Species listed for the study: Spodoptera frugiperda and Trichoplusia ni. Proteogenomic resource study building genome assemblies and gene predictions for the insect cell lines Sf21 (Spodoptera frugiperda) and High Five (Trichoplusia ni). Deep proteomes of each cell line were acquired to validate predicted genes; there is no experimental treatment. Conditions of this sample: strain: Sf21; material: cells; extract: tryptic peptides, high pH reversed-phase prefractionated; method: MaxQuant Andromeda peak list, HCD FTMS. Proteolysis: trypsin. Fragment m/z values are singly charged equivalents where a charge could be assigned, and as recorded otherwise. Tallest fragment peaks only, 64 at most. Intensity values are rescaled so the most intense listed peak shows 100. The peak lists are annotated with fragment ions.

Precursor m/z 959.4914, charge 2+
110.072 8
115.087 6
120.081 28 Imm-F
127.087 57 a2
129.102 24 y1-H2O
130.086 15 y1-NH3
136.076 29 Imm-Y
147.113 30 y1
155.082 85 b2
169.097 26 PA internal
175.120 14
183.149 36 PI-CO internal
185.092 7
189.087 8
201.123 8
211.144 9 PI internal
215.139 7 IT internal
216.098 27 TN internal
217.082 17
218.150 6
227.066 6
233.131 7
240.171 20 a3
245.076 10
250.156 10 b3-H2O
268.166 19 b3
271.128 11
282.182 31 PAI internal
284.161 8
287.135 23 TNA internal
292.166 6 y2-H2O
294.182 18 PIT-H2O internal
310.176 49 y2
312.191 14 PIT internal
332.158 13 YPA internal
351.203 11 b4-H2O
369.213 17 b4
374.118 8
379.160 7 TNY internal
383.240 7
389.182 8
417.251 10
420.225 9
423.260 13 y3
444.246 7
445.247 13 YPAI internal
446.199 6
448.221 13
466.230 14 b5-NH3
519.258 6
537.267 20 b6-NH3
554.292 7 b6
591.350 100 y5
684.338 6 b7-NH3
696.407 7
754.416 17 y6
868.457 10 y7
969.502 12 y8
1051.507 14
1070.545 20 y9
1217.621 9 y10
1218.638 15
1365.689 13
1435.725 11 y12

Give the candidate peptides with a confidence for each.
#1 GPITNAFFTTNYPAIYK (secure)

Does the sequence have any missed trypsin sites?
Missed sites: 0.